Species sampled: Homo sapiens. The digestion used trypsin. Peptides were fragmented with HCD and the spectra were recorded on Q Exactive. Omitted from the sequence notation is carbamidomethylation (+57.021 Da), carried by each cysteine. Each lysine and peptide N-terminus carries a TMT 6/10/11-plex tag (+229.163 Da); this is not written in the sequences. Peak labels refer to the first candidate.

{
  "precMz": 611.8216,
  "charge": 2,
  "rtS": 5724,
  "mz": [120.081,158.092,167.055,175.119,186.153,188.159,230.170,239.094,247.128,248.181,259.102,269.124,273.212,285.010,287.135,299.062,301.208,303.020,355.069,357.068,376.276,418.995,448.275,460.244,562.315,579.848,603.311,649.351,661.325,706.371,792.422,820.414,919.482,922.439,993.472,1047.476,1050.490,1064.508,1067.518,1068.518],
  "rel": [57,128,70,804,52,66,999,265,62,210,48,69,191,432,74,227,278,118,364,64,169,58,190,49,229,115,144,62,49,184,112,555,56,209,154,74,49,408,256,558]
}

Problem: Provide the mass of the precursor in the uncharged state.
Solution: That works out to 1221.629 Da: (m/z − 1.00728) × 2.

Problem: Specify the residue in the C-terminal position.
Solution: R, that is, arginine.

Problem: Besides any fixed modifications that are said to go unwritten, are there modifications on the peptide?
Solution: No, none.

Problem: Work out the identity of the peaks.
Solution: 175.119 = y1; 661.325 = y6; 922.439 = y8; 301.208 = b1; 448.275 = b2; 562.315 = b3; 649.351 = b4; 706.371 = b5; 820.414 = b6; 919.482 = b7; 158.092 = y1-NH3; 287.135 = y2-NH3; 273.212 = a1; 792.422 = a6; 603.311 = p-NH3²⁺; 259.102 = NSG internal; 120.081 = immonium F; 230.170 = whole tag

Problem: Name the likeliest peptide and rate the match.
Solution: AFNSGNVER
Posterior probability: 99%

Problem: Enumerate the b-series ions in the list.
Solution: b1, b2, b3, b4, b5, b6 and b7.

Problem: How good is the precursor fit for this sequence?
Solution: Calculated m/z 611.8225 implies an error of -1.5 ppm.

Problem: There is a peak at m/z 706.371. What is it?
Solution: m/z 706.371 corresponds to b5, i.e. the first 5 residues (AFNSG), charge 1+.

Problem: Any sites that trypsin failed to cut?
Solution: None were missed.